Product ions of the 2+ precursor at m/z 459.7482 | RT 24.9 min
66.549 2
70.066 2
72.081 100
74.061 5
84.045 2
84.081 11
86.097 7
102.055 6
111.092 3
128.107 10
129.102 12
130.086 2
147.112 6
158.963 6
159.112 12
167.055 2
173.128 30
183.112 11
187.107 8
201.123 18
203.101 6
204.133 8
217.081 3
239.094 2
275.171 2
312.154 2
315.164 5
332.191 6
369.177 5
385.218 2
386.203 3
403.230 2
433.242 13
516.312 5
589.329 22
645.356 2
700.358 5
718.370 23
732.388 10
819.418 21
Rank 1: VTEGVTQGK [99%]
Modifications: none | Molecular formula: C38H67N11O15 | Theoretical neutral mass: 917.4818 Da | Explained intensity: 80% | Bond coverage: 7 of 8 | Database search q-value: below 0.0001 | Organism: Saccharomyces cerevisiae | Precursor neutral mass: 917.482 Da | Residues the ladder does not order: G4-V5
Annotation: immonium V (72.081), immonium T (74.061), immonium E-H2O (84.045), immonium K-NH3 (84.081), immonium E (102.055), y1-H2O (129.102), y1-NH3 (130.086), y1 (147.112), a2 (173.128), b2-H2O (183.112), y2-NH3 (187.107), b2 (201.123), y2 (204.133), b3-H2O (312.154), y3-NH3 (315.164), y3 (332.191), b4-H2O (369.177), int(GVTQ) (386.203), y4 (433.242), y6 (589.329), y7-H2O (700.358), y7 (718.370), y8 (819.418)

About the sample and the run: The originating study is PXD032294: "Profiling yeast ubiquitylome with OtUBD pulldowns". The specimen is from Saccharomyces cerevisiae. Conditions of this sample: material: whole cell lysate, affinity pulldown eluate; medium: YPD; time: mid-exponential phase. Cleavage enzyme: trypsin. Data acquired on Q Exactive.